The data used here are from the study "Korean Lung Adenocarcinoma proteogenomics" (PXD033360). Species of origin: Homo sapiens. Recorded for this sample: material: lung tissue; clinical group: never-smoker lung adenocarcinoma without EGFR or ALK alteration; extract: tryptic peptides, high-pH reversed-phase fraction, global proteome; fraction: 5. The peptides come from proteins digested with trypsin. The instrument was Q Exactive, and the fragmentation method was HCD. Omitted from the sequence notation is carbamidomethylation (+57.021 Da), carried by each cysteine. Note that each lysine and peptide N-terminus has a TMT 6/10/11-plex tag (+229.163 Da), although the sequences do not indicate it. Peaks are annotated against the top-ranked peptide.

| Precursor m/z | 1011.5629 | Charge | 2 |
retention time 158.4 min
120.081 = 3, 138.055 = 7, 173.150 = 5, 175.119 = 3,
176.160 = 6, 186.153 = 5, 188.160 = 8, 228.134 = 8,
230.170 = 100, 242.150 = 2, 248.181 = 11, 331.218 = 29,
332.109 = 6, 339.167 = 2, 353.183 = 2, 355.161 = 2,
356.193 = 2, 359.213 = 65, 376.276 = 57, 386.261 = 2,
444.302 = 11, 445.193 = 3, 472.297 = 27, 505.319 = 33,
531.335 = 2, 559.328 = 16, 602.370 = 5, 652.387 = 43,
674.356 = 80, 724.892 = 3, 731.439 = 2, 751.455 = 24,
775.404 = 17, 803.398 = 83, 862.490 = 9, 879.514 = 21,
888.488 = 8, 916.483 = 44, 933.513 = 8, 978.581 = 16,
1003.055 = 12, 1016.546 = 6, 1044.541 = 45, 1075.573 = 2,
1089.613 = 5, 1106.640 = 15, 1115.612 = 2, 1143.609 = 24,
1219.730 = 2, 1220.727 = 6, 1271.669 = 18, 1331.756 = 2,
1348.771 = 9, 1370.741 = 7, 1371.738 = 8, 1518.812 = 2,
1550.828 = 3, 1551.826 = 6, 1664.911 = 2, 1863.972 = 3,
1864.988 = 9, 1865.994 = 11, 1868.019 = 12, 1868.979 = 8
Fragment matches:
  120.081 Imm-F
  228.134 int QV
  230.170 intact tag
  242.150 int IQ
  331.218 a1
  332.109 int SDE
  356.193 int QVQ
  359.213 b1
  376.276 y1
  444.302 a2
  445.193 int LSDE
  472.297 b2
  505.319 y2
  531.335 a3
  559.328 b3
  652.387 y3
  674.356 b4
  751.455 y4
  775.404 a5
  803.398 b5
  862.490 y5-NH3
  879.514 y5
  888.488 a6
  916.483 b6
  978.581 y6
  1003.055 precursor-NH3++
  1016.546 a7
  1044.541 b7
  1089.613 y7-NH3
  1106.640 y7
  1115.612 a8
  1143.609 b8
  1219.730 y8
  1271.669 b9
  1348.771 y9
  1370.741 b10
  1371.738 b10 isotope
  1550.828 y11
Rank 1: ELSDEIQVQVFEK (secure, 99%)
Molecular formula: C85[13C]8H150N18[15N]2O29 | Monoisotopic mass: 2021.1087 Da | Precursor error: +1.3 ppm | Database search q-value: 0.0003 | Source protein: Nuclear pore membrane glycoprotein 210 (NUP210, Q8TEM1) | Position in protein: 1273-1285